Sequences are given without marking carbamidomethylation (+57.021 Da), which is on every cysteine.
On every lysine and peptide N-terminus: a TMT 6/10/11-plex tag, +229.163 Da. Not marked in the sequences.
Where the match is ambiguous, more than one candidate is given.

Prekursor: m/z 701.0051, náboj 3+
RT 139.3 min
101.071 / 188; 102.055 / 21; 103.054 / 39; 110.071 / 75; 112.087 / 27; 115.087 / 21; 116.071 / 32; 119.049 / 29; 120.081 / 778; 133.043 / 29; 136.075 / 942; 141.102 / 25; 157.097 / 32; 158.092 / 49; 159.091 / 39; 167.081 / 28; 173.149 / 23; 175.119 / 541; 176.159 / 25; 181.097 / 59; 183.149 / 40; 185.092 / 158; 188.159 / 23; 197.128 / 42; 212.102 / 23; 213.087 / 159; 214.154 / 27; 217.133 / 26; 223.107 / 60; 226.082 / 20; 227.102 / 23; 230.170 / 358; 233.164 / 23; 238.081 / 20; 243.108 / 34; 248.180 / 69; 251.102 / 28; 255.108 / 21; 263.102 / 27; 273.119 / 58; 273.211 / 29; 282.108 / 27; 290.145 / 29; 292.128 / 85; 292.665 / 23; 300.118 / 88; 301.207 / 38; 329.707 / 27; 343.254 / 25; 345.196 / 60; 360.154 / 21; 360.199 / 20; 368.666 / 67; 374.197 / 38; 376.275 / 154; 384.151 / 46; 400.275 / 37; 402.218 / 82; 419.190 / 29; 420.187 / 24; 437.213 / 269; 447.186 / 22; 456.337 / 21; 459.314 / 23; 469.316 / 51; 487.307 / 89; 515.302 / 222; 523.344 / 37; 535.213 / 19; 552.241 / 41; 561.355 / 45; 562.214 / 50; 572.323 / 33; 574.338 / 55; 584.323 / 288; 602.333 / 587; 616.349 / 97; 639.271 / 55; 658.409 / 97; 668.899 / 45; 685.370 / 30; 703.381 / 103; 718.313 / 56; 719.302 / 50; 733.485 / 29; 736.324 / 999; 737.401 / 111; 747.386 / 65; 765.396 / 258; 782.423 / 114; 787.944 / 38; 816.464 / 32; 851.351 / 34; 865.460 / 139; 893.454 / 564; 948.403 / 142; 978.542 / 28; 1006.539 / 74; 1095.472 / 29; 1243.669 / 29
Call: DGLSYQIFPDPSDFDR (0.99)
Mods: only the fixed ones | Precursor mass error: -3.2 ppm | Cleavages seen: 15 of 15 | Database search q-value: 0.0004 | Observed mass: 2099.993 Da | Order not shown by the fragments: none
Fragment matches:
imm(Q)	101.071
imm(R-NH3)	112.087
imm(F)	120.081
imm(Y)	136.075
PS-CO internal	157.097
y1-NH3	158.092
PS-H2O internal	167.081
y1	175.119
PS internal	185.092
PD internal	213.087
SY-CO internal	223.107
tag ion	230.170
SY internal	251.102
DF internal	263.102
y2-NH3	273.119
DPS-H2O internal	282.108
y2	290.145
YQ internal	292.128
DPS internal	300.118
b1	345.196
y6-NH3 2+	360.154
y6 2+	368.666
b2	402.218
y3-NH3	420.187
y3	437.213
PSDF internal	447.186
a3	487.307
b3	515.302
y4-NH3	535.213
y4	552.241
PSDFD internal	562.214
a4	574.338
b4-H2O	584.323
b4	602.333
y5	639.271
y6-H2O	718.313
y6-NH3	719.302
y6	736.324
a5	737.401
b5-H2O	747.386
b5	765.396
y7	851.351
a6	865.460
b6	893.454
y8	948.403
a7	978.542
b7	1006.539
y9	1095.472

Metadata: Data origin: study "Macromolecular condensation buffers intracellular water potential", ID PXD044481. Origin (species): Mus musculus. Experimental condition: material: primary lung fibroblasts; tmt channels: control, hypoosmotic, hyperosmotic, low temperature, high temperature (duplicates) mixed in one run. Proteolysis was carried out with trypsin. The instrument in this experiment was Q Exactive; ions were fragmented by HCD.